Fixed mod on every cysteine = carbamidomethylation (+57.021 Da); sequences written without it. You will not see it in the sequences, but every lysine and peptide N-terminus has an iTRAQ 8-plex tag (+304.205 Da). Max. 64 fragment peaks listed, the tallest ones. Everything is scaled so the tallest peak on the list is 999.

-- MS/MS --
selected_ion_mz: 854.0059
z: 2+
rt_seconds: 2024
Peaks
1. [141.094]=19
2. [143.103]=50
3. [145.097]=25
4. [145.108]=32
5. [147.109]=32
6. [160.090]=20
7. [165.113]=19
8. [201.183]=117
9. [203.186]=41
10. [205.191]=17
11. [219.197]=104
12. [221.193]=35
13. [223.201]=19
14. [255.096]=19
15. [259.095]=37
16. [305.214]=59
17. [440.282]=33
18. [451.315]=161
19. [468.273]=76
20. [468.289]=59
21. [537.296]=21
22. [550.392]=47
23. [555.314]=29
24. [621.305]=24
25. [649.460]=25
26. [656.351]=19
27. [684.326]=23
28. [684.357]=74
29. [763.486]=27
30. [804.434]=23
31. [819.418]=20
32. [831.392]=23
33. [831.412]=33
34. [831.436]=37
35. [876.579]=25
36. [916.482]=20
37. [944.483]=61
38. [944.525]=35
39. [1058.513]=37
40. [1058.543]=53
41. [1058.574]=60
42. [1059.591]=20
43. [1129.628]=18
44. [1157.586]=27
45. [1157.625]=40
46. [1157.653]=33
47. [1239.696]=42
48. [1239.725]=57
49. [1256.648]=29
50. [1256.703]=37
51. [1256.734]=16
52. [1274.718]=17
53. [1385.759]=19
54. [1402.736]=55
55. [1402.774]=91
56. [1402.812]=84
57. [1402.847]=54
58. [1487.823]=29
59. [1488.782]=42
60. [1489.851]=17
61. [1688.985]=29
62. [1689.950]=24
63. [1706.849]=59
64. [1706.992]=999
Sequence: YSEFLNVVK
Estimated confidence: near certain, 99%
Mass error: +6.3 ppm; Share of listed intensity explained: 52%; Cleavages seen: 8 of 8; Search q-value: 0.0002
Fragment ions:
| m/z | ion |
|---|---|
| 451.315 | y1 |
| 550.392 | y2 |
| 649.460 | y3 |
| 763.486 | y4 |
| 876.579 | y5 |
| 1239.725 | y8 |
| 468.273 | b1 |
| 555.314 | b2 |
| 684.357 | b3 |
| 831.412 | b4 |
| 1058.543 | b6 |
| 1157.625 | b7 |
| 1256.703 | b8 |
| 537.296 | b2-H2O |
| 440.282 | a1 |
| 656.351 | a3 |
| 1706.992 | parent |
| 305.214 | tag ion |

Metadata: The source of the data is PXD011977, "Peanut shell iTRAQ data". The sample was taken from Arachis hypogaea. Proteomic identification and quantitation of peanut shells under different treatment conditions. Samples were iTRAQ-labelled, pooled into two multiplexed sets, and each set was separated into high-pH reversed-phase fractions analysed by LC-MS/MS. Conditions of this sample: run type: fraction series; material: shell; extract: high-pH reversed-phase peptide fraction; itraq channels: mixed treatment conditions. Enzymatic digestion was performed using trypsin. The instrument used was TripleTOF 5600.